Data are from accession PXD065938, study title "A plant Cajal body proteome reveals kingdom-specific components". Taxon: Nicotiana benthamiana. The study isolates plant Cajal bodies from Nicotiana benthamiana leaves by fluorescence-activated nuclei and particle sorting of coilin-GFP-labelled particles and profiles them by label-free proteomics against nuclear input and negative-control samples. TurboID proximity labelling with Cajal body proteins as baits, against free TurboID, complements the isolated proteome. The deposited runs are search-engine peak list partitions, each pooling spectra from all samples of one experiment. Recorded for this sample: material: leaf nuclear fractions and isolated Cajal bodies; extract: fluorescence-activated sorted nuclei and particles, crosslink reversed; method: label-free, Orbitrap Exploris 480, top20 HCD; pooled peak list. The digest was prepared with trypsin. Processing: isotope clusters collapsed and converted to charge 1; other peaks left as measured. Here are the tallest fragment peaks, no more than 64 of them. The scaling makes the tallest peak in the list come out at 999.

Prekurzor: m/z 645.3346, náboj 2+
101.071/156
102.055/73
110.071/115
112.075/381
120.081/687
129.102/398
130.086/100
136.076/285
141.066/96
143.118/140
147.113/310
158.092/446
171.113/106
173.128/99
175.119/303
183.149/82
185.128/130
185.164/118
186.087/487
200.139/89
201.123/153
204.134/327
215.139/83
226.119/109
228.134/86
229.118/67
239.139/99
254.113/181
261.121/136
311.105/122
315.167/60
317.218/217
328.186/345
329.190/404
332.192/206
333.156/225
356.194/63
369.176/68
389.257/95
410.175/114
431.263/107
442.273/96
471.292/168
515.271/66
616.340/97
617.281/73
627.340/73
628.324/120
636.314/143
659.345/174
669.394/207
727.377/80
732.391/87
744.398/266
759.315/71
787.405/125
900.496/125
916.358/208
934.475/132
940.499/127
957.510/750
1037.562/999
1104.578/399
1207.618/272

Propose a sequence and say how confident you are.
NAFGGVQNAVQGK
Probability correct: 99%
Lower-ranked matches: none in contention

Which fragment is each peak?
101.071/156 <immonium Q>
102.055/73 <unknown>
110.071/115 <unknown>
112.075/381 <unknown>
120.081/687 <immonium F>
129.102/398 <y1-H2O>
130.086/100 <y1-NH3>
136.076/285 <unknown>
141.066/96 <unknown>
143.118/140 <unknown>
147.113/310 <y1>
158.092/446 <a2>
171.113/106 <unknown>
173.128/99 <unknown>
175.119/303 <unknown>
183.149/82 <unknown>
185.128/130 <unknown>
185.164/118 <unknown>
186.087/487 <b2>
200.139/89 <unknown>
201.123/153 <unknown>
204.134/327 <y2>
215.139/83 <unknown>
226.119/109 <unknown>
228.134/86 <unknown>
229.118/67 <unknown>
239.139/99 <unknown>
254.113/181 <unknown>
261.121/136 <unknown>
311.105/122 <unknown>
315.167/60 <y3-NH3>
317.218/217 <unknown>
328.186/345 <unknown>
329.190/404 <unknown>
332.192/206 <y3>
333.156/225 <b3>
356.194/63 <internal AVQG>
369.176/68 <unknown>
389.257/95 <unknown>
410.175/114 <unknown>
431.263/107 <y4>
442.273/96 <unknown>
471.292/168 <unknown>
515.271/66 <unknown>
616.340/97 <y6>
617.281/73 <unknown>
627.340/73 <unknown>
628.324/120 <unknown>
636.314/143 <unknown>
659.345/174 <unknown>
669.394/207 <unknown>
727.377/80 <y7-NH3>
732.391/87 <unknown>
744.398/266 <y7>
759.315/71 <unknown>
787.405/125 <unknown>
900.496/125 <y9>
916.358/208 <unknown>
934.475/132 <unknown>
940.499/127 <unknown>
957.510/750 <y10>
1037.562/999 <unknown>
1104.578/399 <y11>
1207.618/272 <unknown>